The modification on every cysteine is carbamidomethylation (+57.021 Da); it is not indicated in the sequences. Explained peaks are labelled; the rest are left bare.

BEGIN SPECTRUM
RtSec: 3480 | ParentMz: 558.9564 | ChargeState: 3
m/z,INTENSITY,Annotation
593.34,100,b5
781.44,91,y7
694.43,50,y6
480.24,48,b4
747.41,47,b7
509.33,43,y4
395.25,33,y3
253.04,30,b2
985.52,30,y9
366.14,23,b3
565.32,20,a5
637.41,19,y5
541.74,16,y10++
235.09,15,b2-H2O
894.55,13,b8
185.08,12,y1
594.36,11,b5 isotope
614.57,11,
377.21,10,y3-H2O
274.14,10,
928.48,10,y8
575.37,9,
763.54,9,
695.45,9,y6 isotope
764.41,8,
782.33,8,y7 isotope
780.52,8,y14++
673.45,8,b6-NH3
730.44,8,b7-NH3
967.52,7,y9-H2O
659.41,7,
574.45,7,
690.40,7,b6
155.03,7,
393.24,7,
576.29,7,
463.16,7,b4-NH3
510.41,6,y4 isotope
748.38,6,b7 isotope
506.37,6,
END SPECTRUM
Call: DHINLPGFSGQNPLR[Label:13C(6)15N(4)] - 0.99
Modified residues: a heavy SILAC label on R15
Molecular formula: C67[13C]6H113N19[15N]4O22
Matched intensity: 89%
Backbone bonds with an ion: 13 of 14
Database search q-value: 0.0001
Protein: Purine nucleoside phosphorylase (PNP, P00491)
Organism: Homo sapiens
Measured neutral mass: 1673.847 Da

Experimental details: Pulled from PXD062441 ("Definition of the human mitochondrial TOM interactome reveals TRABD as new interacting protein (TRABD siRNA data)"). Biological source: Homo sapiens. Sample details: strain: HEK293 Flp-In T-REx; material: whole cell lysate; medium: SILAC DMEM high glucose with 10% dialyzed FBS; time: 72 h after siRNA transfection; silac mix: TRABD siRNA versus non-targeting siRNA. The proteins underwent trypsin digestion. How were the spectra acquired? On Orbitrap Ascend, using HCD. Fragments were measured at unit resolution, so match them within 0.5 m/z.